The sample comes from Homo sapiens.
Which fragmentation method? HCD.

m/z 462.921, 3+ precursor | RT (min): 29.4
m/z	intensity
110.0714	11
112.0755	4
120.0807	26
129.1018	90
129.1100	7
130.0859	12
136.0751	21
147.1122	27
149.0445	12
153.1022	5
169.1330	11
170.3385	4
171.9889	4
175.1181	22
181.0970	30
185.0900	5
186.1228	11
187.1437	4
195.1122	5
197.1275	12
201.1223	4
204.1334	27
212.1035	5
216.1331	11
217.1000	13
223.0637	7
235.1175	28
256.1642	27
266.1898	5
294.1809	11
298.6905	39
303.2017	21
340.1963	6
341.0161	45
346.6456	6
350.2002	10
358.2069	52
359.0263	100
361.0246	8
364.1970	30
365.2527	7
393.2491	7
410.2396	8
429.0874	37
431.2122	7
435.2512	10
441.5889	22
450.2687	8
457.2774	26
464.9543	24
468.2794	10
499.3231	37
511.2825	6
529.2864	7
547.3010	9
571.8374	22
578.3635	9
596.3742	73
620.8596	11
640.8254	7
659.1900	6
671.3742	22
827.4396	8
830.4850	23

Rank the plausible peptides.
1. M[+15.9949]PPSKPHPPVVGK, 99%

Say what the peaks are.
{"imm. H": 110.0714, "y_1-H2O": 129.1018, "y_1-NH3": 130.0859, "y_1": 147.1122, "b_2-CH4SO": 181.0970, "y_2-H2O": 186.1228, "y_2": 204.1334, "a_2": 217.1000, "internal VVG": 256.1642, "internal PPV": 294.1809, "y_6 2+": 298.6905, "y_3": 303.2017, "internal PPVV": 393.2491, "internal PPSK": 410.2396, "precursor-CH4SO 3+": 441.5889, "internal PPVVG": 450.2687, "y_5": 499.3231, "y_11 2+": 571.8374, "y_6": 596.3742, "y_8": 830.4850}

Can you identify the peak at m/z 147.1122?
The ion y_1 accounts for m/z 147.1122: the last residue (K), charge 1+.